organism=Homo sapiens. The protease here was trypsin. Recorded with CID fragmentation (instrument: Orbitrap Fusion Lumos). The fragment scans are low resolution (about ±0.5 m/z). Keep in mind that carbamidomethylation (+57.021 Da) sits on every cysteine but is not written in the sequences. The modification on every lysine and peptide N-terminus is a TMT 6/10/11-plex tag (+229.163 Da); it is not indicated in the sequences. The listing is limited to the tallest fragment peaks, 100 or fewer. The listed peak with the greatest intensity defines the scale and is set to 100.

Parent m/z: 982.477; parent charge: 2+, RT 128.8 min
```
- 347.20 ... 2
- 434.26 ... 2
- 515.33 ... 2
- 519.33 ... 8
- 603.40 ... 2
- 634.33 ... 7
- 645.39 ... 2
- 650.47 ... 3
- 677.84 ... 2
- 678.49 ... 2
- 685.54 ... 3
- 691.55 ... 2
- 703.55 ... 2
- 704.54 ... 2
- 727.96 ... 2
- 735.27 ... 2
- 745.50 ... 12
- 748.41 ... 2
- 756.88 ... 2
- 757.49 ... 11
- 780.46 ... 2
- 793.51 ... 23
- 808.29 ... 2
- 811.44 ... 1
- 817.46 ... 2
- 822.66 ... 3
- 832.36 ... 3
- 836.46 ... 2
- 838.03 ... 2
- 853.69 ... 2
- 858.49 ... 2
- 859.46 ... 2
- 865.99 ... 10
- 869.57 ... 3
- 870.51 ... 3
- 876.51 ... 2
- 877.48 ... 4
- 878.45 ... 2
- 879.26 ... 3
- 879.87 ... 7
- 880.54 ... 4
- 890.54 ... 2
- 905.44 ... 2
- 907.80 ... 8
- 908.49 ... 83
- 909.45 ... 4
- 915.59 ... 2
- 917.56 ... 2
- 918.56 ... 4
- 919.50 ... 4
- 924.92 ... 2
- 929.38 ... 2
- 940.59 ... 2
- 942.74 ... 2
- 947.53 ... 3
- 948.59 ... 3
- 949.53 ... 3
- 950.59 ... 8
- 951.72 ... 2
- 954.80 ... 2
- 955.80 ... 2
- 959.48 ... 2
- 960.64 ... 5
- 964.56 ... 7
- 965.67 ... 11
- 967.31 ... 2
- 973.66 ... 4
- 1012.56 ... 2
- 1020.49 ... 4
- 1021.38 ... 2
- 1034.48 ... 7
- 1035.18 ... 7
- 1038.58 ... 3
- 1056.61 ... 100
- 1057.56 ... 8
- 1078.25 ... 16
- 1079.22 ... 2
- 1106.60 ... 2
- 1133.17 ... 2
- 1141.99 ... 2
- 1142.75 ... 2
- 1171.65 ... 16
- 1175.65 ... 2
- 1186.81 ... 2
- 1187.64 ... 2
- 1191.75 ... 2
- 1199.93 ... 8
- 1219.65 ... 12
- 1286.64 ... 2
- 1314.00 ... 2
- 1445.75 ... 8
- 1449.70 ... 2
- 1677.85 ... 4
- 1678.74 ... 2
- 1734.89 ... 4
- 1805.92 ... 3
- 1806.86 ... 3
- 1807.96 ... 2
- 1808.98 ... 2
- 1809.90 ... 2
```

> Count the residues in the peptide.
It has 15 residues.

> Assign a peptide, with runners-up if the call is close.
GPMYDDPTLPEGWTR (confidence 99%)

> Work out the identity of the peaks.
{"y4": 519.33, "a4": 650.47, "b4": 678.49, "y6": 745.50, "b5": 793.51, "a6": 880.54, "b6": 908.49, "b6 isotope": 909.45, "precursor-18^2": 973.66, "y9-18": 1038.58, "y9": 1056.61, "y9 isotope": 1057.56, "b8": 1106.60, "y10": 1171.65, "b9": 1219.65, "y11": 1286.64, "b11": 1445.75, "y14": 1677.85, "y14 isotope": 1678.74}